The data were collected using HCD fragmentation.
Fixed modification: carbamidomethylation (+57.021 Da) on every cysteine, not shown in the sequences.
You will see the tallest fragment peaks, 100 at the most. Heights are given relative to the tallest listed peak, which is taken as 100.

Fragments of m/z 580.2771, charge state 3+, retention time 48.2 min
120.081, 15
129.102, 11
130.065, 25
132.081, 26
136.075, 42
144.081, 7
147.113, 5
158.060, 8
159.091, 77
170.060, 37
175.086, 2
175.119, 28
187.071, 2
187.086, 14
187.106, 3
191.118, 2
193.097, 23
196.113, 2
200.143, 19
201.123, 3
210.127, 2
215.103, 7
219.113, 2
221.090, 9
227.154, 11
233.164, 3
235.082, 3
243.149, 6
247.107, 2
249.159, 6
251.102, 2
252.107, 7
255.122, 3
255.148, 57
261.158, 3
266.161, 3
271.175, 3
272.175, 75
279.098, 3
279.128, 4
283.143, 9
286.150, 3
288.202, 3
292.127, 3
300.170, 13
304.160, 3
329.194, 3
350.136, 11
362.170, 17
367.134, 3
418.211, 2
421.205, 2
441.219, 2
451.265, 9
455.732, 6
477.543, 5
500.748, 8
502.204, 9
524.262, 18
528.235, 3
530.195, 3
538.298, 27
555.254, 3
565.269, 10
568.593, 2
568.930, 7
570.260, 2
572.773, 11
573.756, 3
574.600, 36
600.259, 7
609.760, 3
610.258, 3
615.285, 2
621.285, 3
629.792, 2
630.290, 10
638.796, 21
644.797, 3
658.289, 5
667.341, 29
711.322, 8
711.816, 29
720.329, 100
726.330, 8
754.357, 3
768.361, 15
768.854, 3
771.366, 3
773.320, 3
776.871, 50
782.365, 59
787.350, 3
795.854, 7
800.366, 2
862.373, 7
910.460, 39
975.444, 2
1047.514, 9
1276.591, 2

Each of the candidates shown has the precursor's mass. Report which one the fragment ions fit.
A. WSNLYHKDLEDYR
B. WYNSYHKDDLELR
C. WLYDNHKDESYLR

Final answer: C, WLYDNHKDESYLR.

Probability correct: 99%
Explained peaks:
  136.075 immonium Y
  159.091 immonium W
  175.119 y1
  251.102 internal SY
  252.107 internal NH
  266.161 internal HK
  271.175 y2-17
  272.175 a2
  279.098 internal YD
  288.202 y2
  300.170 b2
  367.134 internal DNH
  451.265 y3
  455.732 y7(2+)
  524.262 y8(2+)
  528.235 b8-17(2+)
  530.195 internal YDNH
  538.298 y4
  572.773 y9-17(2+)
  574.600 parent-17(3+)
  629.792 y10-18(2+)
  630.290 y10-17(2+)
  638.796 y10(2+)
  667.341 y5
  711.322 y11-18(2+)
  711.816 y11-17(2+)
  720.329 y11(2+)
  768.361 y12-17(2+)
  776.871 y12(2+)
  782.365 y6
  910.460 y7
  1047.514 y8
  1276.591 y10